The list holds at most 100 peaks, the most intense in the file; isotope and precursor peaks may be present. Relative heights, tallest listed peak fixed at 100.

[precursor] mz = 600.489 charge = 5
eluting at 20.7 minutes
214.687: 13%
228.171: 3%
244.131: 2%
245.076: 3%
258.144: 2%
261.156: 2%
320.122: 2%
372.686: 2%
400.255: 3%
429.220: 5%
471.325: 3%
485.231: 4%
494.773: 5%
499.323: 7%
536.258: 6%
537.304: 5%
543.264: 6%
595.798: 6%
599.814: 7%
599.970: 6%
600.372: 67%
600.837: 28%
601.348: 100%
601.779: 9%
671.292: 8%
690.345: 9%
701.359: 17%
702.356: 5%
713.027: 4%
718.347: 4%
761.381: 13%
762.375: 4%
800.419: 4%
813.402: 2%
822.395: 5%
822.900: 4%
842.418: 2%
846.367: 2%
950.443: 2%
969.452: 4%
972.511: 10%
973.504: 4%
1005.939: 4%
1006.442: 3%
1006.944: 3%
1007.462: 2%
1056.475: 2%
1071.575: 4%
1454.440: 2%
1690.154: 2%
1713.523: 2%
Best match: RGSQNSSEHRPPASSTSEDVKASPSSANK
Probability correct: 0.90
Modifications: none; Elemental formula: C119H196N42O49; Calculated monoisotopic mass: 2997.4136 Da; Intensity explained: 14%; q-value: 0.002; Neutral mass: 2997.409 Da; Stretches of unproven order: R1-Q4, S6-E8, H9-D19, V20-K21, S23-A27, N28-K29
Peak assignments: y2-NH3 244.131 | y2 261.156 | y8-NH3^2+ 372.686 | b4 429.220 | y10^2+ 494.773 | b5 543.264 | y7 690.345 | y21^3+ 718.347 | y8 761.381 | b8 846.367 | b19^2+ 1005.939 | b19^2+ iso1 1006.442 | b19^2+ iso2 1006.944

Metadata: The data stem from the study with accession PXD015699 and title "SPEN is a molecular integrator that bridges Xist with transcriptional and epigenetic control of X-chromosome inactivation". The sample was obtained from Mus musculus. The sample: material: nuclear extract; extract: GFP-trap immunoprecipitate. Digestion enzyme: trypsin. Acquisition: HCD on Q Exactive HF-X.